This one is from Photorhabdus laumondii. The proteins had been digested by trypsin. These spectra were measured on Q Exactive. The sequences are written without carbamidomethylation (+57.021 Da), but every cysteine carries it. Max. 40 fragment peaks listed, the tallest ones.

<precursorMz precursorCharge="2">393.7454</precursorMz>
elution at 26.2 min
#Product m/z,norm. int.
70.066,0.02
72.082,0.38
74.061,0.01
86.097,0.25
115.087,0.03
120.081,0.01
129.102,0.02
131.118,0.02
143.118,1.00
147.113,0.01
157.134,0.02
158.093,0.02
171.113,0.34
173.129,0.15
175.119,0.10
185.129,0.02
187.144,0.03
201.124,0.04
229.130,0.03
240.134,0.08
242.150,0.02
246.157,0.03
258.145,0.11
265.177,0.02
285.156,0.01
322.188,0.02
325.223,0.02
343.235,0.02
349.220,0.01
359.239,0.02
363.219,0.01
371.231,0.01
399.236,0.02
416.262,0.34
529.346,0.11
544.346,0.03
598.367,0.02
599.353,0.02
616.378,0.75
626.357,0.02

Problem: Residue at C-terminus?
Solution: It is arginine (R).

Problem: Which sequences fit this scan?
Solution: AVSLGIAR
Estimated confidence: 99%

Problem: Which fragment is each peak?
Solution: 72.08 Imm-V, 86.10 Imm-L/I, 143.12 a(2), 157.13 int IA-CO, 158.09 y(1)-NH3, 171.11 b(2), 173.13 int SL-CO, 175.12 y(1), 185.13 int IA, 201.12 int SL, 229.13 y(2)-NH3, 240.13 b(3)-H2O, 242.15 int GIA, 246.16 y(2), 258.15 b(3), 265.18 y(5)^2, 343.24 a(4), 349.22 y(7)-H2O^2, 359.24 y(3), 371.23 b(4), 399.24 y(4)-NH3, 416.26 y(4), 529.35 y(5), 598.37 y(6)-H2O, 599.35 y(6)-NH3, 616.38 y(6)

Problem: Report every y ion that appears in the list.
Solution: y1, y2, y3, y4, y5 and y6.

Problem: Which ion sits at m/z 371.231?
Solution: m/z 371.231: b(4), the first 4 residues (AVSL), charge 1+.

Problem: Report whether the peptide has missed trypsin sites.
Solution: Zero missed sites.

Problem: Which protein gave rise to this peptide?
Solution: 7-cyano-7-deazaguanine synthase (queC, Q7N0M0), residues 146 to 153.